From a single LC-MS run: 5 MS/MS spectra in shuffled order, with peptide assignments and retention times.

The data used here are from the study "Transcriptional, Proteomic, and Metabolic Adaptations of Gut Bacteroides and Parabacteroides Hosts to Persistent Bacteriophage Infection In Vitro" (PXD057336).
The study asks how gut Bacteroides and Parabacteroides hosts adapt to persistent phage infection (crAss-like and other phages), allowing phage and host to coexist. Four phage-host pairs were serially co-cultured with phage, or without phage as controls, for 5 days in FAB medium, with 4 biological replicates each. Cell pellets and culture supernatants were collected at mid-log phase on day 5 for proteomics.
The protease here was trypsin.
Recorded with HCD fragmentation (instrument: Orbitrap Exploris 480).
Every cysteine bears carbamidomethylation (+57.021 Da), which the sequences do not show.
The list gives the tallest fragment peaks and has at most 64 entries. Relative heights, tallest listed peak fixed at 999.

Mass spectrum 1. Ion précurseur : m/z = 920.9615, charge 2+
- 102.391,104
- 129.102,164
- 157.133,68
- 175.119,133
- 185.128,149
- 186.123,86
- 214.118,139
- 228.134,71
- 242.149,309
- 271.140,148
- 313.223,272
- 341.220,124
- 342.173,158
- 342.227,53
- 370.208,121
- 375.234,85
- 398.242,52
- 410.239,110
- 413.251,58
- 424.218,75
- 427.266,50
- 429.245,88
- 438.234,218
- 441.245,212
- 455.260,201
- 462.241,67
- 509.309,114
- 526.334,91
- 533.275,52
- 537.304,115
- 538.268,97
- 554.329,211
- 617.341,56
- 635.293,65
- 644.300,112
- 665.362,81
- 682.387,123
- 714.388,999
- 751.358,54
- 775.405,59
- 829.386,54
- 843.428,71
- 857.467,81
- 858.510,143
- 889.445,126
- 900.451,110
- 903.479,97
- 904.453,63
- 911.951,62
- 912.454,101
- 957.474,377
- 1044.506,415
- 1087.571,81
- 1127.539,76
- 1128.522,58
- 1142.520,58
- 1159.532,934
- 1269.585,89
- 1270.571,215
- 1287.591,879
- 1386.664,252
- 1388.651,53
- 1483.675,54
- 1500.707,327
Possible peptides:
- IAGVNVQN(deam)SGGEPGGGASIR | 0.99
Annotation: 157.13 is a2, 175.12 is y1, 185.13 is b2, 186.12 is int VN-CO, 214.12 is int VN, 228.13 is int VQ, 242.15 is b3, 271.14 is int GVN, 313.22 is a4, 341.22 is b4, 370.21 is int GVNV, 375.23 is y3, 427.27 is a5, 429.25 is y4-NH3, 438.23 is b5-NH3, 441.25 is int VNVQ, 455.26 is b5, 526.33 is a6, 537.30 is b6-NH3, 554.33 is b6, 617.34 is y7, 635.29 is y14-H2O 2+, 644.30 is y14 2+, 665.36 is b7-NH3, 682.39 is b7, 714.39 is y8, 843.43 is y9, 900.45 is y10, 911.95 is precursor-H2O 2+, 912.45 is precursor-NH3 2+, 957.47 is y11, 1044.51 is y12, 1127.54 is b12, 1159.53 is y13, 1269.59 is y14-H2O, 1270.57 is y14-NH3, 1287.59 is y14, 1386.66 is y15, 1483.68 is y16-NH3, 1500.71 is y16
Recorded at 56.6 min

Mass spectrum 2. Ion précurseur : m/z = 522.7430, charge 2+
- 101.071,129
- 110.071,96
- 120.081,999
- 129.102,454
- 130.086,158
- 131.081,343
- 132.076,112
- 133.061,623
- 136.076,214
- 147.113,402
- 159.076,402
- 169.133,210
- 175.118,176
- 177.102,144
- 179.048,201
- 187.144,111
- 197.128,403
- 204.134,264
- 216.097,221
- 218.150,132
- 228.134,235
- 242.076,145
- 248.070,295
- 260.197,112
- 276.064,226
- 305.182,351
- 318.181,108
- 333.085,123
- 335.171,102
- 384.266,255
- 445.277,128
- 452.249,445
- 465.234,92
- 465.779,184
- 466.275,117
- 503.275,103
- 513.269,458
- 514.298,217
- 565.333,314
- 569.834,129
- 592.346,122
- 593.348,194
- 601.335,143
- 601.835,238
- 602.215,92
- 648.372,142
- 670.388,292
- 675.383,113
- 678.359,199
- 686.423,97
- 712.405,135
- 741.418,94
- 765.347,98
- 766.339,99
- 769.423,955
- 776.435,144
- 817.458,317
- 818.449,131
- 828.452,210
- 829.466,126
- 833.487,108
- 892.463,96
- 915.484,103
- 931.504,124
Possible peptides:
- N(deam)CGFIFTGK | 0.99
Annotation: 120.08 is Imm-F, 129.10 is y1-H2O, 130.09 is y1-NH3, 147.11 is y1, 204.13 is y2, 248.07 is a2, 276.06 is b2, 305.18 is y3, 318.18 is int GFI, 333.09 is b3, 452.25 is y4, 465.23 is y8 2+, 565.33 is y5, 712.41 is y6, 769.42 is y7
Recorded at 78.2 min

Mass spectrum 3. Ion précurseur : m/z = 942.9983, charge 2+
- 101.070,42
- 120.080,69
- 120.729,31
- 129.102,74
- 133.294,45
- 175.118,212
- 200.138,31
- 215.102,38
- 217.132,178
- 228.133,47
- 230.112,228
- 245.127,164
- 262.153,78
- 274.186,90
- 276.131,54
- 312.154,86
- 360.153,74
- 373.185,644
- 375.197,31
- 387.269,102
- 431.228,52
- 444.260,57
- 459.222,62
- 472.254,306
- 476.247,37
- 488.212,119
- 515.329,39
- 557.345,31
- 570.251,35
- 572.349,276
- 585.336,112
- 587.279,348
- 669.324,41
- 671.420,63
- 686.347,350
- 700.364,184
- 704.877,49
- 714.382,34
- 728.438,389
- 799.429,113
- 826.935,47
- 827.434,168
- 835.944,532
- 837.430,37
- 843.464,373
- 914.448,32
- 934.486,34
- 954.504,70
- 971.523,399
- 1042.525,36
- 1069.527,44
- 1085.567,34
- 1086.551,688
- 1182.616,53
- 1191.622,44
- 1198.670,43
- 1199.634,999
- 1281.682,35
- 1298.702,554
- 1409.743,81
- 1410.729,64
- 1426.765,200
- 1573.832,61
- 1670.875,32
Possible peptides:
- VDPFQVLDQN(deam)GVGQLVR | 0.99
Annotation: 101.07 is Imm-Q, 120.08 is Imm-F, 175.12 is y1, 200.14 is int QV-CO, 215.10 is b2, 217.13 is int PF-CO, 228.13 is int QV, 245.13 is int PF, 274.19 is y2, 276.13 is int FQ, 312.15 is b3, 360.15 is int DPF, 373.19 is int PFQ, 387.27 is y3, 431.23 is a4, 459.22 is b4, 472.25 is int PFQV, 488.21 is int DPFQ, 515.33 is y4, 570.25 is b5-NH3, 572.35 is y5, 585.34 is int PFQVL, 587.28 is b5, 669.32 is b6-NH3, 671.42 is y6, 686.35 is b6, 700.36 is int PFQVLD, 704.88 is y13-H2O 2+, 728.44 is y7, 799.43 is b7, 826.94 is y15-H2O 2+, 827.43 is y15-NH3 2+, 835.94 is y15 2+, 843.46 is y8, 934.49 is precursor-NH3 2+, 954.50 is y9-NH3, 971.52 is y9, 1042.53 is b9, 1069.53 is y10-NH3, 1086.55 is y10, 1182.62 is y11-NH3, 1199.63 is y11, 1281.68 is y12-NH3, 1298.70 is y12, 1409.74 is y13-NH3, 1426.77 is y13, 1573.83 is y14, 1670.88 is y15
Recorded at 108.5 min

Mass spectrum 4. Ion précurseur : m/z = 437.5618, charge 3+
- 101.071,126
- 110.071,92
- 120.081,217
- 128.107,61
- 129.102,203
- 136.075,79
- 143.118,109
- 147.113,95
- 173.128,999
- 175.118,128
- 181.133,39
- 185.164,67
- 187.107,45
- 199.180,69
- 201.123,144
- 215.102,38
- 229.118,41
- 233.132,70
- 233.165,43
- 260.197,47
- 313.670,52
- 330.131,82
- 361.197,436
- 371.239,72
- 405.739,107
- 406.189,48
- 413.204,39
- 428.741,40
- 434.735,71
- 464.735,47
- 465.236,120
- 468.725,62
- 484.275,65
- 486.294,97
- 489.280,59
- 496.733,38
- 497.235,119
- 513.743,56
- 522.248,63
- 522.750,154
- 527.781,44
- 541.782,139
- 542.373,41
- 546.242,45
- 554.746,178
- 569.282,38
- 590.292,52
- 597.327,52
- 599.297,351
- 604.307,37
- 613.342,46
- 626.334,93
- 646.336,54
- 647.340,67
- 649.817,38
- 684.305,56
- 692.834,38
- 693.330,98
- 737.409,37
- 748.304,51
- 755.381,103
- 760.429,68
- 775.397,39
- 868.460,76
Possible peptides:
- IDDVLEHGKER | 0.99
Annotation: 110.07 is Imm-H, 175.12 is y1, 201.12 is a2, 229.12 is b2, 313.67 is y5 2+, 330.13 is int DDV, 434.74 is y7 2+, 484.28 is y8 2+, 489.28 is y4, 541.78 is y9 2+, 590.29 is y10-H2O 2+, 599.30 is y10 2+, 626.33 is y5, 755.38 is y6, 868.46 is y7
Recorded at 45.0 min

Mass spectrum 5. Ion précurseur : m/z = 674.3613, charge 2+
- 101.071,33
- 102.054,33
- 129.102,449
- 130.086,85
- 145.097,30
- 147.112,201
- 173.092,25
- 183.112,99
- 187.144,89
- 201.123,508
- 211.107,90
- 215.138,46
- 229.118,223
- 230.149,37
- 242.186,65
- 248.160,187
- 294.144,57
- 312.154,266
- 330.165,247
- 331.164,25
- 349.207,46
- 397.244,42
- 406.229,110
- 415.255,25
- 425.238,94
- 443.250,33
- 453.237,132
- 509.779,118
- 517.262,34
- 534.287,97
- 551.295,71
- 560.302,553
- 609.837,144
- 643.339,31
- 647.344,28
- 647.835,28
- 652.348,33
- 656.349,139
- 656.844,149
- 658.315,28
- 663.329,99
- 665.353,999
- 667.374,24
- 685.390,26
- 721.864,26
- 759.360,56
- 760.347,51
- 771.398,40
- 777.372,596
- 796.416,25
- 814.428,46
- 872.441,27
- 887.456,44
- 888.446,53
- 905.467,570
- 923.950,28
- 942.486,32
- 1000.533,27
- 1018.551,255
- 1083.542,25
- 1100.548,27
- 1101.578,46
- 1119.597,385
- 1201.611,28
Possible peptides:
- EVTLKNEQGTTK | 0.99
Annotation: 101.07 is Imm-Q, 102.05 is a1, 129.10 is y1-H2O, 130.09 is y1-NH3, 147.11 is y1, 187.14 is int TL-CO, 201.12 is a2, 211.11 is b2-H2O, 215.14 is int TL, 229.12 is b2, 230.15 is y2-H2O, 242.19 is int LK, 248.16 is y2, 312.15 is b3-H2O, 330.17 is b3, 349.21 is y3, 406.23 is y4, 415.26 is a4, 425.24 is b4-H2O, 443.25 is b4, 453.24 is y8 2+, 509.78 is y9 2+, 517.26 is y5-NH3, 534.29 is y5, 551.30 is y10-H2O 2+, 560.30 is y10 2+, 609.84 is y11 2+, 663.33 is y6, 665.35 is precursor-H2O 2+, 667.37 is b6-H2O, 685.39 is b6, 759.36 is y7-H2O, 760.35 is y7-NH3, 777.37 is y7, 796.42 is b7-H2O, 814.43 is b7, 887.46 is y8-H2O, 888.45 is y8-NH3, 905.47 is y8, 942.49 is b8, 1000.53 is y9-H2O, 1018.55 is y9, 1100.55 is b10, 1101.58 is y10-H2O, 1119.60 is y10, 1201.61 is b11
Recorded at 39.9 min